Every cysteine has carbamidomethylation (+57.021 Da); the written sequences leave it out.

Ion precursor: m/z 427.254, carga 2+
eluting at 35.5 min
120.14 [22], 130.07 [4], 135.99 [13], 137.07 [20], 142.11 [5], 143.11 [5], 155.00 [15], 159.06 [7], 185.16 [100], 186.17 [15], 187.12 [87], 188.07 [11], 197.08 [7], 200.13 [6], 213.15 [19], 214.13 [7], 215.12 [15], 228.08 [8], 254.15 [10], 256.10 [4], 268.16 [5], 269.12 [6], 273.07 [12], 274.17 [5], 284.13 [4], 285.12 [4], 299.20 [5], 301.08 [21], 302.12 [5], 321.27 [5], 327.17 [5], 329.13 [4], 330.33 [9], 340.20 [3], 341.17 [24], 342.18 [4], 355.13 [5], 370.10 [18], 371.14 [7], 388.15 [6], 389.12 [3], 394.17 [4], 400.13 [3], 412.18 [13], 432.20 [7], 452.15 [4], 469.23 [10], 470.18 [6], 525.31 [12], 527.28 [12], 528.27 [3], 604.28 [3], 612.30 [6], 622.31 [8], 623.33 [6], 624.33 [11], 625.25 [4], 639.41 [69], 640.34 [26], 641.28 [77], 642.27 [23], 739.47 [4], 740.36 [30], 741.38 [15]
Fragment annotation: [(155.00, "y1"), (254.15, "y2"), (341.17, "y3"), (527.28, "y4"), (641.28, "y5"), (740.36, "y6"), (213.15, "b2"), (327.17, "b3"), (137.07, "y1-H2O"), (185.16, "a2"), (299.20, "a3"), (159.06, "Imm-W"), (528.27, "y4 iso1"), (642.27, "y5 iso1"), (741.38, "y6 iso1")]
Top hit: LVNWSVK(+8) (prob. 0.99)
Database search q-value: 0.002; Source protein: Valine--tRNA ligase, mitochondrial (VAS1, P07806); Protein's organism: Saccharomyces cerevisiae; Residues the ladder does not order: none

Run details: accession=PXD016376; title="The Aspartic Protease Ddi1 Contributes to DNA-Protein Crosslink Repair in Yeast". Sampled organism(s): Saccharomyces cerevisiae. The study asks whether the conserved aspartic protease Ddi1 helps repair DNA-protein crosslinks in budding yeast. Chromatin from yeast lacking WSS1 and DDI1, complemented with either wild-type DDI1 or the protease-dead ddi1-D220A and treated with hydroxyurea, was compared by SILAC proteomics. The proteins underwent trypsin digestion. Mass spectrometer: Orbitrap Fusion. Fragmentation method: HCD. Fragments were measured at unit resolution, so match them within 0.5 m/z.